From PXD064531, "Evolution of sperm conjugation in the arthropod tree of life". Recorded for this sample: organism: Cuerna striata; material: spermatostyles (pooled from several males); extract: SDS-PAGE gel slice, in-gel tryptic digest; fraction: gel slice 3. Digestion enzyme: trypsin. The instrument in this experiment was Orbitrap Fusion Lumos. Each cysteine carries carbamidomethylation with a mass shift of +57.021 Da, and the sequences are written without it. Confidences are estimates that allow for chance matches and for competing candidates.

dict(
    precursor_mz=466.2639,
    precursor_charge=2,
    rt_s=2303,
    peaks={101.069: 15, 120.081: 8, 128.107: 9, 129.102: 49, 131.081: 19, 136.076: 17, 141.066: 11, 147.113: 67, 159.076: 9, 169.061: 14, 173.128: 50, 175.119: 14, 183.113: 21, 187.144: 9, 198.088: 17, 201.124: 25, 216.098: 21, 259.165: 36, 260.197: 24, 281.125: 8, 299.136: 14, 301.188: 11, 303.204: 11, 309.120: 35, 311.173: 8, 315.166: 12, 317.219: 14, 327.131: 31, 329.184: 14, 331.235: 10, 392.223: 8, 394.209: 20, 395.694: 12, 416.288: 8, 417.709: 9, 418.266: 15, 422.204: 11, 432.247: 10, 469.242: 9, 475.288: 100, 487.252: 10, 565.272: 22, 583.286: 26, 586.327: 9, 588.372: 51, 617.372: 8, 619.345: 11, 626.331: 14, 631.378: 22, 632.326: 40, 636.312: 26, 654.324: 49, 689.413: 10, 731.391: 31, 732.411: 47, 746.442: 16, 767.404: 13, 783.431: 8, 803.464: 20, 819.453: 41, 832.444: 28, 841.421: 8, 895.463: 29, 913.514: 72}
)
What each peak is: 147.113 y1 +K, 260.197 y2 +I, 331.235 y3 +A, 418.266 y4 +S, 475.288 y5 +G, 588.372 y6 +L, 746.442 y8 +GT, 803.464 y9 +G, 129.102 y1-H2O, 169.061 b2-NH3, 327.131 b4-NH3, 583.286 b7-H2O, 654.324 b8-H2O, 767.404 b9-H2O, 198.088 GGT-H2O internal, 216.098 GGT internal, 329.184 GGTL internal
Sequence: QGGTLGSAIK - 0.99
Formula: C39H70N12O14 | Backbone bonds with an ion: 8 of 9 | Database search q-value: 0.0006 | Stretches of unproven order: G3-T4
Likely interfering peptide: LSTSQVAVK, 2+, precursor 466.77. Ions: 201.124 b2, 317.219 y3, 416.288 y4, 631.378 y6, 819.453 y8